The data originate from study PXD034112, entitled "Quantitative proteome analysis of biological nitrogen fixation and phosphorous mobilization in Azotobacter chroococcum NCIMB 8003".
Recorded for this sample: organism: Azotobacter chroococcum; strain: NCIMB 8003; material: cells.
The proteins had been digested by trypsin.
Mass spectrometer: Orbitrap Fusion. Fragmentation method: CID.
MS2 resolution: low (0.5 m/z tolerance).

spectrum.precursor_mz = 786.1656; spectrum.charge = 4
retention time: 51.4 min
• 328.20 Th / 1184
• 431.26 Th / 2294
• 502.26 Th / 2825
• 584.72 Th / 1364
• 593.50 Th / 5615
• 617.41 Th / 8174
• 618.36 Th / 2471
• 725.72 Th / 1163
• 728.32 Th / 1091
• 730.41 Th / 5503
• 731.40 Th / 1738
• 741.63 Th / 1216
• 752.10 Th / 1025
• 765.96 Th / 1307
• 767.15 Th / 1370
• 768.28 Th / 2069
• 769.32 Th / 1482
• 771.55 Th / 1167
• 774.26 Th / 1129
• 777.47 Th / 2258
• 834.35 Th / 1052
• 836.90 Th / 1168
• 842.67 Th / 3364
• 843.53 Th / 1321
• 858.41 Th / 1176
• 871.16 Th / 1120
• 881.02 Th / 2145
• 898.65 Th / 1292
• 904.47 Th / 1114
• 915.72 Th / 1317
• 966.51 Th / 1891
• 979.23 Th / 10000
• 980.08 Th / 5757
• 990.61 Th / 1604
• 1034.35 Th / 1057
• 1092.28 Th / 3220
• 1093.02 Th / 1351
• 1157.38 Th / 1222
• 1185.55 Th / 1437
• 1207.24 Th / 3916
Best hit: TLLPFSGKPYRPSPAQSEPETQLDAGQAR (0.90)
Mods: none
Formula: C138H217N39O45
Calculated monoisotopic mass: 3140.5891 Da
Mass error: +14.1 ppm
Matched intensity: 60%
Bonds covered: 11 of 28
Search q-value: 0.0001
Order not shown by the fragments: T1-L3, P4-P14, A15-Q16, S17-E18, P19-E20, G26-Q27, A28-R29
Fragment ions: 328.20 [b3], 431.26 [y4], 502.26 [y5], 593.50 [y11++], 617.41 [y6], 618.36 [y6 M+1], 730.41 [y7], 731.40 [y7 M+1], 771.55 [b14++], 842.67 [b23+++], 858.41 [y8], 871.16 [b16++], 881.02 [b24+++], 966.51 [b27+++], 979.23 [b18++], 1092.28 [b20++], 1185.55 [y11]